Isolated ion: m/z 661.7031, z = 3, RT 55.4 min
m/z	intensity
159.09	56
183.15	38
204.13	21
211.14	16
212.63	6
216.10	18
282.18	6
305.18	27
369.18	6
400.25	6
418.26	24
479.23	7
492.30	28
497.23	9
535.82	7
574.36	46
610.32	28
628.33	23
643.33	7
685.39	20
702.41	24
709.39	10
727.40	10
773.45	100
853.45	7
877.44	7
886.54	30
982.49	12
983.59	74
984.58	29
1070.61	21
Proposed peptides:
1) EGLSQIVWSPIAQGVLTGK (99%)
Mods: none
Elemental formula: C90H147N23O27
Mass error: +1.9 ppm
Backbone bonds with an ion: 11 of 18
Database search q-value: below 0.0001
Source protein: Aldo/keto reductase (RAM_11130, A0A9R0NU85)
Protein's organism: Amycolatopsis mediterranei
Measured neutral mass: 1982.087 Da
Order not shown by the fragments: E1-I6, G14-V15, G18-K19
Annotated peaks: {"imm W": 159.09, "int(PI-CO)": 183.15, "y2": 204.13, "int(PI)": 211.14, "int(SQ)": 216.10, "int(PIA)": 282.18, "y3": 305.18, "b4-H2O": 369.18, "y4-H2O": 400.25, "y4": 418.26, "y10++": 492.30, "b5-H2O": 497.23, "y11++": 535.82, "y6": 574.36, "b6-H2O": 610.32, "b6": 628.33, "y7-NH3": 685.39, "y7": 702.41, "b7-H2O": 709.39, "b7": 727.40, "y8": 773.45, "y9": 886.54, "b9-H2O": 982.49, "y10": 983.59, "y11": 1070.61}

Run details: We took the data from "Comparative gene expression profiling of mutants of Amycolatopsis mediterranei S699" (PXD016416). Material from Amycolatopsis mediterranei S699 was analysed. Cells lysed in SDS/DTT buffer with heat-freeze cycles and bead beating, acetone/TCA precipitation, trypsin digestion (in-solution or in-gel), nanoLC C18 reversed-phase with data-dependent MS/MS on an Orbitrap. Sample conditions: material: cells. The enzyme used for digestion was trypsin. The experiment used Q Exactive as its mass spectrometer.